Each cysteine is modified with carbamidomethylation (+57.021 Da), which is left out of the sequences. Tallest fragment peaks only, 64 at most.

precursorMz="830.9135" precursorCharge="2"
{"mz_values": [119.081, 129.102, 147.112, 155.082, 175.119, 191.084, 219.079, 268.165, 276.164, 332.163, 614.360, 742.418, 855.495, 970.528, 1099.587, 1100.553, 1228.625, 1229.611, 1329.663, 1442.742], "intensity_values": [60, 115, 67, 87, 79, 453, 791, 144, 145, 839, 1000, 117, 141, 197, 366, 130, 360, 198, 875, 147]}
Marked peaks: 175.119 is y1+ +R; 276.164 is y2+ +T; 614.360 is y5+ +PQL; 742.418 is y6+ +Q; 855.495 is y7+ +I; 970.528 is y8+ +D; 1228.625 is y10+ +EE; 1329.663 is y11+ +T; 1442.742 is y12+ +L; 219.079 is b2+ +M[Oxidation]A; 332.163 is b3+ +L; 155.082 is b2-CH4SO+; 268.165 is b3-CH4SO+; 191.084 is a2+
Call: M[Oxidation]ALTEEDIQPQLTR [0.99]
Mods: oxidation on M1
Precursor mass error: -0.8 ppm
Bond coverage: 9 of 13
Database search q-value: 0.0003
Neutral mass: 1659.812 Da

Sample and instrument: Experimental condition: organism: marine phytoplankton community (marine metagenome); material: seawater particulate biomass on GFF filter; setting: coastal Antarctic surface ocean, shipboard incubation; treatment: iron + zinc. The protease here was trypsin. Instrument of acquisition: Orbitrap Fusion.